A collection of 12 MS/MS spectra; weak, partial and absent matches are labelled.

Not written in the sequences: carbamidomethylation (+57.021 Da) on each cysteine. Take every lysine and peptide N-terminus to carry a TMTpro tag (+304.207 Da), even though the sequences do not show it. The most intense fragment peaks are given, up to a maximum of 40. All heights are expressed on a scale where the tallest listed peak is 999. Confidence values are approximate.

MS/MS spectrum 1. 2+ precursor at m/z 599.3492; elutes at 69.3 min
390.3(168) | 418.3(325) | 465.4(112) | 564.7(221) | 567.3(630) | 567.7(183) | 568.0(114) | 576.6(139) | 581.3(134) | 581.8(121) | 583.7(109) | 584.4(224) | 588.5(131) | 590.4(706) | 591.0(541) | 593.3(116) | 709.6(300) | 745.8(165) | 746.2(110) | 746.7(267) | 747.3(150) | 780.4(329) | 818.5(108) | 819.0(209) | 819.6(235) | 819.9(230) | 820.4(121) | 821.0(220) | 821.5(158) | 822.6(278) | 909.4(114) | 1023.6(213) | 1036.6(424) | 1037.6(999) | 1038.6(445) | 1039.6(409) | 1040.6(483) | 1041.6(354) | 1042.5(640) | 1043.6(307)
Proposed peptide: IGSFLSNR
Match probability: 0.95
Other possibilities: none in contention
Ions assigned:
390.3: a1+
418.3: b1+
590.4: precursor-H2O++
780.4: y7+
822.6: b5+
909.4: b6+
1023.6: b7+

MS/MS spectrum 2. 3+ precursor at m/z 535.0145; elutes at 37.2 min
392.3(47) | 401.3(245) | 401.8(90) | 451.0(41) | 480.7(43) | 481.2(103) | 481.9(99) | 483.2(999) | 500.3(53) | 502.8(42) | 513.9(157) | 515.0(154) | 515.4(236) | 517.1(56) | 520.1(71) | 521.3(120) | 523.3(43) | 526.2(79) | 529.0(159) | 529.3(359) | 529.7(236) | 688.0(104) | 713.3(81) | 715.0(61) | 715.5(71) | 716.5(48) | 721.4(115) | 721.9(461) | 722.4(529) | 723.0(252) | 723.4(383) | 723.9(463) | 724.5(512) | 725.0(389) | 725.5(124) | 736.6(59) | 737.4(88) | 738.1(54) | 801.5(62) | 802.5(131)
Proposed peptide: VIREPKPR
Match probability: 0.80
Other possibilities: something unlisted (confidence 0.20)
Ions assigned:
401.3: y4++
529.3: precursor-H2O+++
715.0: b7++
801.5: y4+
802.5: b4+

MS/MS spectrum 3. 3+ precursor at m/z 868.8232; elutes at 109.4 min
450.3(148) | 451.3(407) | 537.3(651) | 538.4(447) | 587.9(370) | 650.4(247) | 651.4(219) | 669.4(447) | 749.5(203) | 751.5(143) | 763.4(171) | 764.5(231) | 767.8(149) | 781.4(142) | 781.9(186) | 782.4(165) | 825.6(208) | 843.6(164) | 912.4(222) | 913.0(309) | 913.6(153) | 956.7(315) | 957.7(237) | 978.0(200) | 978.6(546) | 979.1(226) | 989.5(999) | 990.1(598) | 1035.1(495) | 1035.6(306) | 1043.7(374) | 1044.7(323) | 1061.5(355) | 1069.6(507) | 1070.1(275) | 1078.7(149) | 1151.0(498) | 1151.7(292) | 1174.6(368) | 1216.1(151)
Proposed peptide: LVVGGLLSPEEDQSLLLSQFR
Match probability: 0.90
Other possibilities: none in contention
Ions assigned:
450.3: y3+
537.3: y4+
650.4: y5+
763.4: y6+
781.4: y13++
843.6: b6+
956.7: b7+
957.7: b7+ M+1
978.6: b16++
1035.1: b17++
1043.7: b8+
1216.1: b20++

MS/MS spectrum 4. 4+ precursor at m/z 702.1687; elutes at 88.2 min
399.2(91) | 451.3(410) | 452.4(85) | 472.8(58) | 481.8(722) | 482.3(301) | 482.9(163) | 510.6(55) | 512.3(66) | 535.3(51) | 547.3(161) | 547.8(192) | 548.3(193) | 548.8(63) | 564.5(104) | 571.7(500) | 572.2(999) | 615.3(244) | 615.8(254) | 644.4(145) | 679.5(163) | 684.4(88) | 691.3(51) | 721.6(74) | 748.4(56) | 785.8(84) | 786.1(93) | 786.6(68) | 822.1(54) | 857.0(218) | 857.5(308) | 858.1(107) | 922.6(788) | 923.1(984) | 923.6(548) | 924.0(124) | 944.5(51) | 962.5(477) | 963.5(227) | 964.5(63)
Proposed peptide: IILPPEKELAMPGEDLK
Match probability: 0.90
Other possibilities: none in contention
Ions assigned:
451.3: y1+
452.4: y1+ M+1
481.8: y6++
547.3: y7++ or y2-NH3+
564.5: y2+
644.4: b3+
679.5: y3+
721.6: y14+++
857.5: b10++
923.1: b11++
944.5: y6-H2O+
962.5: y6+
963.5: y6+ M+1

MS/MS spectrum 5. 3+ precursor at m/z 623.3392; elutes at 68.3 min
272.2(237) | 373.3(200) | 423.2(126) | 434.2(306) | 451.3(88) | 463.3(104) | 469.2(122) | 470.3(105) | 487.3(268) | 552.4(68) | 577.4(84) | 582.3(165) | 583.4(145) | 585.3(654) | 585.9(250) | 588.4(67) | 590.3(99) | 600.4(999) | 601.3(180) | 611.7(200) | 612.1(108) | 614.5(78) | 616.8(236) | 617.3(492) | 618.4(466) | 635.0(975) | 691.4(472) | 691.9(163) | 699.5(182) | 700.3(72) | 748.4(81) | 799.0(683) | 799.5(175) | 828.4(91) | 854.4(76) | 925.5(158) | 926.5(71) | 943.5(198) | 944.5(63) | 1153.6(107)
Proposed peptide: EPSPPIDEVINTPR
Match probability: 0.99
Other possibilities: none in contention
Ions assigned:
272.2: y2+
373.3: y3+
434.2: b1+
463.3: y8-H2O++ or b6++
469.2: y4-H2O+
487.3: y4+
577.4: y10++
582.3: y5-H2O+
585.3: b8++
590.3: a3+
600.4: y5+
601.3: y5+ M+1
616.8: y11-H2O++
617.3: precursor-H2O+++
635.0: b9++
691.4: b10++
699.5: y6+
700.3: y6+ M+1
748.4: b11++
799.0: b12++
828.4: y7+
925.5: b6+
943.5: y8+
944.5: y8+ M+1
1153.6: y10+

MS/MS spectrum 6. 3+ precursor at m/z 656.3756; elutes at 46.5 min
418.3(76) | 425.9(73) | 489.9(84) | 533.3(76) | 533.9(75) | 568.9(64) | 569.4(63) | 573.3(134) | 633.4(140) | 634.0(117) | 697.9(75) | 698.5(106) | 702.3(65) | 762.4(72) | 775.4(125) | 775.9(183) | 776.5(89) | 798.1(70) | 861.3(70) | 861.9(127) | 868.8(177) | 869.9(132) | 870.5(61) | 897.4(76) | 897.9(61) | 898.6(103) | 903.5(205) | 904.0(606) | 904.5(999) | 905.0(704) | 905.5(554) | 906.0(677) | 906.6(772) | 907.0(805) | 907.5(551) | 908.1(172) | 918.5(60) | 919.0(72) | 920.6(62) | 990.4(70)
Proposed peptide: LKQSAEEQAQAR
Match probability: 0.90
Other possibilities: none in contention
Ions assigned:
418.3: b1+
425.9: b2++
489.9: b3++
533.3: b4++
568.9: b5++
573.3: y5+
633.4: b6++
697.9: b7++
702.3: y6+
775.4: y11++
861.9: b10++

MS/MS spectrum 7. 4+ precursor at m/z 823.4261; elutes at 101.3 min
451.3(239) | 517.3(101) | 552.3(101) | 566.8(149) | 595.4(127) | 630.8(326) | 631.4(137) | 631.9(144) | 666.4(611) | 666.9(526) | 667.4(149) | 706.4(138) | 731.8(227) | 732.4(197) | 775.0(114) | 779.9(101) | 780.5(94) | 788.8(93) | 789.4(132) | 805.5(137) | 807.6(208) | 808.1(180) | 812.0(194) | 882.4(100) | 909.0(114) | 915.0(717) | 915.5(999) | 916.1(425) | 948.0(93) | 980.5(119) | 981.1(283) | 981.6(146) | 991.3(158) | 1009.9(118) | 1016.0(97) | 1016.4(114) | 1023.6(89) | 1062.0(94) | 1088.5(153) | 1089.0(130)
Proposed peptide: AADDGEGIVGAAMPDSGPLPLLQDMNK
Match probability: 0.60
Other possibilities: something unlisted (confidence 0.40)
Ions assigned:
451.3: y1+
630.8: b11++
666.4: b12++
706.4: a5+
731.8: b13++
780.5: b14++
915.5: y14++
980.5: y15++
1016.0: y16++

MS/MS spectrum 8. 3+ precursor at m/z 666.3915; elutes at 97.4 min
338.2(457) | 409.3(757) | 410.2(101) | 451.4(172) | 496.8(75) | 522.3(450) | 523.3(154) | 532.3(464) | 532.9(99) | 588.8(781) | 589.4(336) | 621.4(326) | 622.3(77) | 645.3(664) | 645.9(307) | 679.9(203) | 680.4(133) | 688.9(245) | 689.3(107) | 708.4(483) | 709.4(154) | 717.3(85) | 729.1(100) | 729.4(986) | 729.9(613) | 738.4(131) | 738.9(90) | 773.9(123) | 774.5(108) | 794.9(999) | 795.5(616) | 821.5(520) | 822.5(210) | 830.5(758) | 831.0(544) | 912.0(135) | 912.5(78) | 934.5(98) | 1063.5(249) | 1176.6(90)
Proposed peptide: TRSEREIEQLK
Match probability: 0.65
Other possibilities: something unlisted (confidence 0.35)
Ions assigned:
451.4: y1+
532.3: y6++ or b6++
588.8: b7++
621.4: a3+
708.4: b9-H2O++
717.3: b9++
773.9: b10++
821.5: y4+
822.5: y4+ M+1
934.5: y5+ or b5+
1063.5: b6+ or y6+
1176.6: b7+

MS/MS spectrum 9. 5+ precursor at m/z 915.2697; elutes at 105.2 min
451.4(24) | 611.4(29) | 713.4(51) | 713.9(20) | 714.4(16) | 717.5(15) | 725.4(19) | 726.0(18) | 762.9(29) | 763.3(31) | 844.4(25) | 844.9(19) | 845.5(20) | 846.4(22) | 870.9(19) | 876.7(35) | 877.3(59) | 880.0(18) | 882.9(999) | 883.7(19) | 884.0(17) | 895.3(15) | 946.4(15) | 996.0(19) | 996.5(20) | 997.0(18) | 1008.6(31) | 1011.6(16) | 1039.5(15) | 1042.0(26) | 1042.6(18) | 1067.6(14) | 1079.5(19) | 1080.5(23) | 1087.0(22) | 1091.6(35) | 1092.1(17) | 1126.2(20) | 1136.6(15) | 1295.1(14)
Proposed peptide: EGILQYCQEVYPELQITNVVEANQPVTIQNWCK
Match probability: 0.90
Other possibilities: none in contention
Ions assigned:
451.4: y1+
611.4: y2+
846.4: y11++
1008.6: b6+

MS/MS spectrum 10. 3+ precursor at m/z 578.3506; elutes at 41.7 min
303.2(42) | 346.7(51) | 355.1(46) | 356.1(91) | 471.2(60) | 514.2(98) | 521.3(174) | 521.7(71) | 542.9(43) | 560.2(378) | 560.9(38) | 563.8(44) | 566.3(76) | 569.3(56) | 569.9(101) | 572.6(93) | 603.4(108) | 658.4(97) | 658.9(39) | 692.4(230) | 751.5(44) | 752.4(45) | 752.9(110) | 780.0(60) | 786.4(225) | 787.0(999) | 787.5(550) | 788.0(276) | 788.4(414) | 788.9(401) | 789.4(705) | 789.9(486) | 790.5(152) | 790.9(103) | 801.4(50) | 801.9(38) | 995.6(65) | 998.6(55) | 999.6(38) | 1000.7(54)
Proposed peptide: LANPAGGRPGSK
Match probability: 0.85
Other possibilities: something unlisted (confidence 0.15)
Ions assigned:
346.7: y4++
521.3: b8++ or y2-NH3+
560.9: b9-H2O++
569.9: b9++
572.6: precursor-H2O+++
603.4: b3+
658.4: y11++
692.4: y4+

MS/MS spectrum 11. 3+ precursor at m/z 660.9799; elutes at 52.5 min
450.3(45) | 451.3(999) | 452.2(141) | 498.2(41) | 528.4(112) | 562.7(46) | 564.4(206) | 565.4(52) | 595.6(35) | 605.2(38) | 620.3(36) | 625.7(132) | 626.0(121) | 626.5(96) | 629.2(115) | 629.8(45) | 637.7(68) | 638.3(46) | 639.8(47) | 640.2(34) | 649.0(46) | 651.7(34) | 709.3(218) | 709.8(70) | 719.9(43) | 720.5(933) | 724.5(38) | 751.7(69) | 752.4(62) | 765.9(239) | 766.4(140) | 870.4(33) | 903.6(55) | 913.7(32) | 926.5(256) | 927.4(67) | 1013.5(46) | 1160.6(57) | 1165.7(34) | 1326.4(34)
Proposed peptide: CCDSVSEDCIK
Match probability: 0.99
Other possibilities: none in contention
Ions assigned:
451.3: y1+
452.2: y1+ M+1
528.4: y6++
564.4: y2+
565.4: y2+ M+1
620.3: b8-H2O++
629.2: b8++
709.3: b9++
724.5: y3+
765.9: b10++
926.5: b5+
927.4: b5+ M+1
1013.5: b6+

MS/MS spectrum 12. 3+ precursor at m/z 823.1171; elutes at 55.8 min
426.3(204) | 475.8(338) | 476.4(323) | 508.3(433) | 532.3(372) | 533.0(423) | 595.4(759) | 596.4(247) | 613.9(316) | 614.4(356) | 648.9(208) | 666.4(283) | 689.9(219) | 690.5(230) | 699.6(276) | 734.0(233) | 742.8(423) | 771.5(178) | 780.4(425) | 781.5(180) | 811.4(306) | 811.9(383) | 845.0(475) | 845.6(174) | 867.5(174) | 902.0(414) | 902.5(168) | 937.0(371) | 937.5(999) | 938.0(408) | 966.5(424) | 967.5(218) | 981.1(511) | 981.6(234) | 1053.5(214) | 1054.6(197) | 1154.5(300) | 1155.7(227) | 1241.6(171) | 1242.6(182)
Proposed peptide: IPAHQVLYSTSGENASGK
Match probability: 0.99
Other possibilities: none in contention
Ions assigned:
426.3: b5++
475.8: b6++
508.3: y2+
532.3: b7++
595.4: y3+
596.4: y3+ M+1
614.4: b8++
648.9: b9-NH3++ or b9-H2O++
666.4: y4+
780.4: y5+
781.5: y5+ M+1
902.0: b14++
937.0: b15++
966.5: y7+
967.5: y7+ M+1
1053.5: y8+
1154.5: y9+
1241.6: y10+

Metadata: The biological material was derived from Homo sapiens. The study examines changes in RNA-binding proteins in malignant pleural mesothelioma using orthogonal organic phase separation (OOPS). Interfaces (RNA-bound proteins) and inputs (total proteome) of three patient-derived mesothelioma cell lines and healthy primary control cells grown under standard conditions were TMT-multiplexed and analysed, with each deposited result covering all cell lines. The sample: material: cultured cells; mixed conditions: mesothelioma patient-derived cell lines 7T, 8T, 13T and healthy primary control cells. Digestion: trypsin. Peptides were fragmented with CID and the spectra were recorded on Orbitrap Fusion Lumos. The fragment scans are low resolution (about ±0.5 m/z).